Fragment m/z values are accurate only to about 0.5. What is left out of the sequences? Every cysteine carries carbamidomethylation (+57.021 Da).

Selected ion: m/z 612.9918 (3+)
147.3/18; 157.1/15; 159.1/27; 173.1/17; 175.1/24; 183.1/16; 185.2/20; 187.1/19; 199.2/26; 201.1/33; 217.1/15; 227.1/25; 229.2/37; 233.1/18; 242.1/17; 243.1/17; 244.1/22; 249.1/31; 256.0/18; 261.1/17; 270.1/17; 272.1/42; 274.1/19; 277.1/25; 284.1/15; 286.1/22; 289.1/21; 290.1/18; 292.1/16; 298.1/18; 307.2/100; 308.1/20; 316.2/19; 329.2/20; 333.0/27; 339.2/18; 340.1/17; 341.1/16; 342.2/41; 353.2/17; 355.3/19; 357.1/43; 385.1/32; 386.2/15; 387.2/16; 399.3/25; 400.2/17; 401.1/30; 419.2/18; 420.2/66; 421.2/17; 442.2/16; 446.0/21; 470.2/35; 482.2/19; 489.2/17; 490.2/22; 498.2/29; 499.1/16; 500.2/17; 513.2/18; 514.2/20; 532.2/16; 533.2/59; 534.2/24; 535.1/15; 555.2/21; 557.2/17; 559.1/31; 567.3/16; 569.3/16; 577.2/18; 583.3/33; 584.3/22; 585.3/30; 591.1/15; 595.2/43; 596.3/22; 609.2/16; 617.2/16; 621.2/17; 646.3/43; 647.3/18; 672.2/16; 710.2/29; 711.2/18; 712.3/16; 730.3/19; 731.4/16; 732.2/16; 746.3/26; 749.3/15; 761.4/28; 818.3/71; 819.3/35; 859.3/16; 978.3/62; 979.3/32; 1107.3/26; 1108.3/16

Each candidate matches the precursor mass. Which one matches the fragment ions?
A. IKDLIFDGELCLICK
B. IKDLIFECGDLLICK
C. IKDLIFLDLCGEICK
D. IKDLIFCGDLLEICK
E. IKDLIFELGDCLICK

Answer: B

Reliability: almost certain
What each peak is: 242.1 [b2]; 292.1 [b5 2+]; 307.2 [y2]; 329.2 [a3]; 357.1 [b3]; 420.2 [y3]; 421.2 [y3 M+1]; 442.2 [a4]; 470.2 [b4]; 533.2 [y4]; 534.2 [y4 M+1]; 583.3 [b5]; 646.3 [y5]; 647.3 [y5 M+1]; 730.3 [b6]; 761.4 [y6]; 818.3 [y7]; 819.3 [y7 M+1]; 859.3 [b7]; 978.3 [y8]; 979.3 [y8 M+1]